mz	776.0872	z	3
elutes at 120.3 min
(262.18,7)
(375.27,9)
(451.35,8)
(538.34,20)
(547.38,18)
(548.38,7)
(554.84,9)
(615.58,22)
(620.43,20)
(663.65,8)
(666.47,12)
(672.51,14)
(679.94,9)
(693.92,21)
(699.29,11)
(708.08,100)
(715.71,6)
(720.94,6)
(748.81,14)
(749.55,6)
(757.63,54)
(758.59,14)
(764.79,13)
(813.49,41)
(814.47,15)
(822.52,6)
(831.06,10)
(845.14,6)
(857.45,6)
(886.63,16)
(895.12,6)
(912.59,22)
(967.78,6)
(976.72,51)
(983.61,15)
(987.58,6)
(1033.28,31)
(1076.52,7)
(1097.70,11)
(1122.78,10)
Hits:
  [TMTpro]-LEPIETNQNAVFQYISR: 0.99
Modified residues: a TMTpro tag on the N-terminus
Monoisotopic mass: 2325.2290 Da
Taxon: Homo sapiens
Observed mass: 2325.240 Da
Residues whose order the peaks leave open: L1-E2, P3-E5, N7-Q8
Peak assignments: 708.08: b_10(2+), 757.63: b_11(2+) or b_4, 976.72: b_14(2+), 813.49: y_6, 1033.28: b_15(2+), 912.59: y_7, 615.58: b_8(2+), 538.34: y_4, 547.38: b_2, 886.63: b_5, 814.47: y_6 isotope, 983.61: y_8, 672.51: b_9(2+), 666.47: y_5, 1097.70: y_9, 831.06: b_12(2+), 375.27: y_3, 663.65: b_9-18(2+), 1076.52: b_16(2+), 548.38: b_2 isotope, 262.18: y_2, 895.12: b_13(2+), 967.78: b_14-18(2+), 720.94: y_12(2+), 987.58: b_6

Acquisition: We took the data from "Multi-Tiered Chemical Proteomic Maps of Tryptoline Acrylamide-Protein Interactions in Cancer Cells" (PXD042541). The origin of the sample is Homo sapiens. The sample: strain: Ramos; material: cells. Protein digestion was performed with trypsin. Fragmentation: CID. The fragment scans are low resolution (about ±0.5 m/z).